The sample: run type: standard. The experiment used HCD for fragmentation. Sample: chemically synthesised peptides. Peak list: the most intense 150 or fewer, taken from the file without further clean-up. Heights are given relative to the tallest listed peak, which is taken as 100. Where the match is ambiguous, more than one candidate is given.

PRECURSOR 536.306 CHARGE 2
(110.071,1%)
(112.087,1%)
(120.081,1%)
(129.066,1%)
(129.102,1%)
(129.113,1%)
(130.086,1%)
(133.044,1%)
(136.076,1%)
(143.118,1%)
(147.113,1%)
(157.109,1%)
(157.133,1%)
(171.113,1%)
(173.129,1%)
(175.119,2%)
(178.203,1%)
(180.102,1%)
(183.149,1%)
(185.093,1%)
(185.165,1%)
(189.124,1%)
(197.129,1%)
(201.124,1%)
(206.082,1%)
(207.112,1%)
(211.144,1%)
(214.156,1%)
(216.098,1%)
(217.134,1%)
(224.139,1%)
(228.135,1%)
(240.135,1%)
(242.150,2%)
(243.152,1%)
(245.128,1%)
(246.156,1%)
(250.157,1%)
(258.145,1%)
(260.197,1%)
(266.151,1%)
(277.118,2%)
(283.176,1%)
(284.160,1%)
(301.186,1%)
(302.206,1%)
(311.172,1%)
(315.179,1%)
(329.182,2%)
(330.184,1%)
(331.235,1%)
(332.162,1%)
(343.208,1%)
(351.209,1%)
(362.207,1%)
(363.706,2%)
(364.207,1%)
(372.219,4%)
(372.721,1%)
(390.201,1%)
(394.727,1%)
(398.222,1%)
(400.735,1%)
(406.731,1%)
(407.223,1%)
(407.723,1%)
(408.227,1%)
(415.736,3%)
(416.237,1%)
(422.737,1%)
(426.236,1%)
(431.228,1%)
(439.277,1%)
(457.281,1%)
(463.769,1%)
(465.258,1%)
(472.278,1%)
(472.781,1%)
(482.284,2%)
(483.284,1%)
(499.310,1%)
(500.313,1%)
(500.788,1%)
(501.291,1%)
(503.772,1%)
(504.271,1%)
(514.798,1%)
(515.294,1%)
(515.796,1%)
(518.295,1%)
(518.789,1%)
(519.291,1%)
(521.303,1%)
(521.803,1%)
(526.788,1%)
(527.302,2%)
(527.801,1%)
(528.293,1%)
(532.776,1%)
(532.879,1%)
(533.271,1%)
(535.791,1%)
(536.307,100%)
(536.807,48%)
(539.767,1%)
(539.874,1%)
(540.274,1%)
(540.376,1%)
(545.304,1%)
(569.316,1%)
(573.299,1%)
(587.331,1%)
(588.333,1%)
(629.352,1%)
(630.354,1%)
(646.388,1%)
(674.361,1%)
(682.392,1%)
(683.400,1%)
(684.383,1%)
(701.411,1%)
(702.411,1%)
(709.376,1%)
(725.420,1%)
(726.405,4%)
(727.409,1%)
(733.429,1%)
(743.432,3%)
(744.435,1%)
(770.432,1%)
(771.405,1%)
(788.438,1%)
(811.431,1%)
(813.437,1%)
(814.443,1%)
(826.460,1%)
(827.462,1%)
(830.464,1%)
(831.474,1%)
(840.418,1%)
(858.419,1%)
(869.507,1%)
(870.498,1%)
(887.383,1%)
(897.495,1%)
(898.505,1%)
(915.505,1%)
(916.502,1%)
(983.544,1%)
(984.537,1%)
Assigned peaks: 112.087: imm R-NH3, 120.081: imm F, 129.066: b2, 129.113: imm R, 143.118: GL-CO internal, 157.109: y1-H2O, 171.113: GL internal, 173.129: LS-CO internal, 175.119: y1, 185.093: SP internal, 201.124: LS internal, 214.156: a3, 217.134: PF-CO internal, 224.139: b3-H2O, 240.135: GLS-H2O internal, 242.150: b3, 243.152: b3 iso1, 245.128: PF internal, 246.156: y2, 258.145: GLS internal, 301.186: a4, 311.172: b4-H2O, 315.179: y5-NH3++, 329.182: b4, 330.184: b4 iso1, 332.162: SPF internal, 363.706: y6-NH3++, 364.207: y6-NH3++ iso1, 372.219: y6++, 372.721: y6++ iso1, 406.731: y7-H2O++, 407.223: y7-NH3++, 407.723: y7-NH3++ iso1, 408.227: y7-NH3++ iso2, 415.736: y7++, 416.237: y7++ iso1, 426.236: b5, 463.769: y8-NH3++, 472.278: y8++, 472.781: y8++ iso1, 482.284: y4-NH3, 483.284: y4-NH3 iso1, 499.310: y4, 500.313: y4 iso1, 500.788: y9++, 501.291: y9++ iso1, 527.302: prec-H2O++, 527.801: prec-H2O++ iso1, 536.307: prec++, 536.807: prec++ iso1, 569.316: PFPRA internal, 573.299: b6, 629.352: y5-NH3, 630.354: y5-NH3 iso1, 726.405: y6-NH3, 727.409: y6-NH3 iso1, 743.432: y6, 744.435: y6 iso1, 813.437: y7-NH3, 814.443: y7-NH3 iso1, 826.460: b8, 827.462: b8 iso1, 830.464: y7, 831.474: y7 iso1, 897.495: b9, 898.505: b9 iso1, 983.544: y9-NH3
Best candidate: AGLSPFPRAR
Estimated confidence: secure
Not ruled out: none in contention
Theoretical neutral mass: 1070.5985 Da; Residues whose order the peaks leave open: P7-R8